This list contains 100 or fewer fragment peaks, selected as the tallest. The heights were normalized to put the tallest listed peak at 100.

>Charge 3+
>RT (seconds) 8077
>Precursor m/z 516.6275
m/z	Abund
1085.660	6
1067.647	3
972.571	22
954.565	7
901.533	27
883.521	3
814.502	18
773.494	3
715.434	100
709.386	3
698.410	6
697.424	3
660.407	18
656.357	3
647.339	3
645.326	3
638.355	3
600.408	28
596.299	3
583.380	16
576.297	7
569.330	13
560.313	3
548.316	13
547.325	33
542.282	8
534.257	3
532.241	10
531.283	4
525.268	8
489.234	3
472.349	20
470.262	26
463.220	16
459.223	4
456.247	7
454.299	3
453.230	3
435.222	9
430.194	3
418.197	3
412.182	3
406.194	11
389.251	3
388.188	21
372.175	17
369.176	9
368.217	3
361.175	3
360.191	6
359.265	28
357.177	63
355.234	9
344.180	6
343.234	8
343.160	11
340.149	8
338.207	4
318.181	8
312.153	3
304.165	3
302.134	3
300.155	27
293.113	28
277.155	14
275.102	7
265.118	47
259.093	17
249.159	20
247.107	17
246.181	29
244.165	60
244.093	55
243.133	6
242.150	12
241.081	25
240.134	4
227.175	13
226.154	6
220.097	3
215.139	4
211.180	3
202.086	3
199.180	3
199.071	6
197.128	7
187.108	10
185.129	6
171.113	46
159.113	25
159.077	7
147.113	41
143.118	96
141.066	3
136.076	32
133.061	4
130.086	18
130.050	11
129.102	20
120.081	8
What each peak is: 147.11 y1, 246.18 y2, 359.27 y3, 472.35 y4, 600.41 y5, 715.43 y6, 814.50 y7, 901.53 y8, 972.57 y9, 1085.66 y10, 171.11 b2, 300.16 b3, 463.22 b4, 576.30 b5, 647.34 b6, 129.10 y1-H2O, 130.09 y1-NH3, 583.38 y5-NH3, 697.42 y6-H2O, 698.41 y6-NH3, 883.52 y8-H2O, 954.57 y9-H2O, 1067.65 y10-H2O, 143.12 a2, 435.22 a4, 141.07 AS-H2O internal, 159.08 AS internal, 159.11 SV-CO internal, 185.13 LA internal, 187.11 SV internal, 199.18 LL-CO internal, 215.14 LE-CO internal, 227.18 LL internal, 242.15 QL internal, 243.13 LE internal, 244.09 DQ internal, 249.16 YL-CO internal, 265.12 EY-CO internal, 275.10 EY-H2O internal, 277.16 YL internal, 293.11 EY internal, 302.13 SVD internal, 343.16 VDQ internal, 355.23 QLL internal, 357.18 DQL internal, 388.19 LEY-H2O internal, 406.19 LEY internal, 430.19 SVDQ internal, 454.30 QLLV internal, 456.25 VDQL internal, 470.26 DQLL internal, 136.08 imm Y
Proposed peptides:
1. GLEYLASVDQLLVK [99%]
Molecular formula: C71H118N16O22 | Cleavages seen: 12 of 13 | Protein: Phospholipid scramblase (MEDL_49579, A0A8S3U0V9) | Residues: 45-58 | Protein's organism: Mytilus edulis | Precursor neutral mass: 1546.861 Da

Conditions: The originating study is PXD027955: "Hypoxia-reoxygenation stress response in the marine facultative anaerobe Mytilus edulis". Sampled organism(s): Mytilus edulis. Sample conditions: material: digestive gland mitochondria; extract: phosphoprotein enrichment; treatment: normoxic control. Proteins were cut into peptides with trypsin. Acquired on Q Exactive.